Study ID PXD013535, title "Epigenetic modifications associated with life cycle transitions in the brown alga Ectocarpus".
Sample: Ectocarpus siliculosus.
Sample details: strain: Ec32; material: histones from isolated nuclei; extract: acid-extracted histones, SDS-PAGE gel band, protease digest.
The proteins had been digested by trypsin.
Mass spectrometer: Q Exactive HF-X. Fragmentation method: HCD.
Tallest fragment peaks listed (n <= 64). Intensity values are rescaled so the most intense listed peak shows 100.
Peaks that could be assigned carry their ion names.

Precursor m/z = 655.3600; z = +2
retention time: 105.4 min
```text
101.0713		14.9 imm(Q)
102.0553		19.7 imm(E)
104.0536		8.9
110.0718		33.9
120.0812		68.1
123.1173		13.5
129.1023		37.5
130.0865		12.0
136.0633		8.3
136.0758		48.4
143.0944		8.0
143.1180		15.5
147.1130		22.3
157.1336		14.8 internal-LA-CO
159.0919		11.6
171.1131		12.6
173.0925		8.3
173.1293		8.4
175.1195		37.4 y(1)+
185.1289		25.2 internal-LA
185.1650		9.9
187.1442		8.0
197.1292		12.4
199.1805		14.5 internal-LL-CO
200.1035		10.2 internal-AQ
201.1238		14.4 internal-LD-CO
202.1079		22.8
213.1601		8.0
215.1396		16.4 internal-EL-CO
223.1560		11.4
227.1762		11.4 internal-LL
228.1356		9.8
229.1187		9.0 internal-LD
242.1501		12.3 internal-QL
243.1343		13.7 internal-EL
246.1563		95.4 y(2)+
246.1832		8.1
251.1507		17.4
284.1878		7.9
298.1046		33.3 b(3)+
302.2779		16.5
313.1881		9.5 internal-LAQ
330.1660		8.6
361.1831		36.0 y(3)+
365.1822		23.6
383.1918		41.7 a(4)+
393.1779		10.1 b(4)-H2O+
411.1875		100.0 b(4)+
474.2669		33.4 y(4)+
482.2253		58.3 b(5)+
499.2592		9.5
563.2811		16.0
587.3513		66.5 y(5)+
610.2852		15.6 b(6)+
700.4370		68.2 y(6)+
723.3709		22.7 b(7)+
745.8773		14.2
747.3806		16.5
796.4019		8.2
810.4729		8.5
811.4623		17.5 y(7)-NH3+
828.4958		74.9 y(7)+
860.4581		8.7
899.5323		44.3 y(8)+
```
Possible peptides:
#1 [Gln->pyro-Glu]-QGELAQLLLDAR, probability 0.99
Calculated mass: 1308.7038 Da; Error: +1.3 ppm; Intensity explained: 63%; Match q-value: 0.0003; Protein match: SPX domain-containing protein (Esi_0070_0005, D8LS38); Neutral mass: 1308.705 Da